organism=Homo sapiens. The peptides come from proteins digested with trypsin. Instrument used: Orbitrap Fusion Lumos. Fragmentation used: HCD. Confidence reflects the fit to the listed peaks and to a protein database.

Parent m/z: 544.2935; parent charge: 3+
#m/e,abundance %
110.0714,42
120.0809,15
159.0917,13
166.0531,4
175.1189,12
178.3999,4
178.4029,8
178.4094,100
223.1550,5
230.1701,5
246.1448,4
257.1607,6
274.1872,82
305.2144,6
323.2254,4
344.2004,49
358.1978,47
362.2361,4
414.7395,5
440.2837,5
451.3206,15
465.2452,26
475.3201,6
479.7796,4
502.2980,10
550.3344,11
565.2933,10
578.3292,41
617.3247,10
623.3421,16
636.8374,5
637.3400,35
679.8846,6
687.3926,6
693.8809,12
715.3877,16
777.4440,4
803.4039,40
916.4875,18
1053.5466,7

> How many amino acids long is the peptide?
It has 10 residues.

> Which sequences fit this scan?
(+304.21)-C(+57.02)LHIWDLDVR [firm]

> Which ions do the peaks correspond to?
ion	m/z
y1	175.1189
y2	274.1872
y4	502.2980
y5	617.3247
y6	803.4039
y7	916.4875
y8	1053.5466
b1	465.2452
b2	578.3292
b3	715.3877
b3++	358.1978
b4++	414.7395
b6++	565.2933
y2-NH3	257.1607
a2	550.3344
a3	687.3926
immonium H	110.0714
immonium W	159.0917
cleaved tag	305.2144